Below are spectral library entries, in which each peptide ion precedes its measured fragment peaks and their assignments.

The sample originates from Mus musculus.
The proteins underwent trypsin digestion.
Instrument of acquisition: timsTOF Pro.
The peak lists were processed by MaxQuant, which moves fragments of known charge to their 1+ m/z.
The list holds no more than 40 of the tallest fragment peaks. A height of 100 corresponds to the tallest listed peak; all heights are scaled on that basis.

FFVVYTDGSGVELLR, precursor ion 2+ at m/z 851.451
295.138|22;
302.121|15;
358.157|15;
394.211|37 b(3);
465.238|39;
491.236|19;
493.220|16;
493.277|16 b(4);
518.204|26;
528.263|16;
530.326|27 y(4);
650.353|34;
686.410|15 y(6);
694.322|22;
737.862|23;
773.458|16 y(7);
804.429|33;
830.463|29 y(8);
928.501|75;
933.485|51;
949.523|33;
1034.524|66;
1046.547|61 y(10);
1057.527|19;
1064.545|30;
1085.191|15;
1090.550|17;
1111.103|20;
1119.528|22;
1147.609|17;
1148.594|15;
1191.607|28 y(11)-H2O;
1200.578|17;
1209.593|28;
1209.605|100 y(11);
1285.660|20;
1308.675|28 y(12);
1326.693|15;
1343.735|30;
1569.726|15
Estimated confidence: 99%

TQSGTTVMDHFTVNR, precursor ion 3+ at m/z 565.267
280.125|10;
285.114|7;
410.198|8;
444.717|8 y(7) 2+;
489.275|33 y(4);
510.240|23 y(8) 2+;
514.239|8;
519.579|8;
525.909|9;
529.282|10;
539.246|10;
553.924|9;
556.697|7;
559.780|24 y(9) 2+;
605.258|10;
636.347|47 y(5);
652.310|12 y(11)-NH3 2+;
672.375|9;
692.286|7;
723.843|15 y(13)-H2O 2+;
734.355|24;
737.455|8;
773.402|29 y(6);
774.403|37;
787.352|10;
791.915|7;
888.432|60 y(7);
1001.460|8 y(8)-H2O;
1019.471|64 y(8);
1101.520|14 y(9)-NH3;
1118.551|8 y(9);
1219.590|36 y(10);
1320.644|22 y(11);
1360.804|27;
1377.653|27 y(12);
1430.640|8;
1464.693|100 y(13);
1575.724|38 y(14)-NH3;
1587.695|7;
1598.715|11
Estimated confidence: 99%

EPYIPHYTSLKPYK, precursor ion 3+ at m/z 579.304
235.118|7 internal PH;
344.157|6;
372.153|4 b(3)-H2O;
407.227|18 y(3);
430.167|4;
457.243|7;
535.319|6 y(4);
568.254|3;
574.231|3;
584.279|5;
586.264|5;
593.330|3;
648.397|5 y(5);
671.348|3;
690.380|6;
699.347|4;
735.437|8 y(6);
744.430|4;
746.356|3;
755.904|3;
827.453|5;
828.440|4;
836.482|12 y(7);
928.367|5;
931.438|3;
981.536|3 y(8)-H2O;
991.500|6;
998.544|4;
999.543|26 y(8);
1059.567|6;
1087.557|3;
1118.600|10 y(9)-H2O;
1136.601|27;
1136.611|5 y(9);
1146.586|8;
1159.536|4;
1215.642|14 y(10)-H2O;
1233.660|100 y(10);
1346.737|14 y(11);
1459.760|4
Estimated confidence: 99%

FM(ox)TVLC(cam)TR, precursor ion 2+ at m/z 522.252
208.067|9;
262.145|14;
295.107|11 b(2);
323.102|11;
338.111|18;
339.606|8;
342.137|13;
353.127|9;
372.119|9;
377.180|15;
387.120|12;
392.138|9;
396.159|9 b(3);
424.126|42;
426.123|11;
436.192|31 y(3);
444.740|8;
464.212|10;
464.664|10;
471.250|9;
500.193|15;
539.257|28;
549.280|55 y(4);
551.284|12;
603.291|15;
621.296|42;
649.349|12;
650.341|12;
680.310|14;
697.328|9;
731.379|28 y(6)-H2O;
749.395|100 y(6);
771.424|12;
776.389|10;
801.357|10;
832.439|19;
961.488|34;
1043.553|21;
1044.412|57;
1141.625|26
Estimated confidence: 99%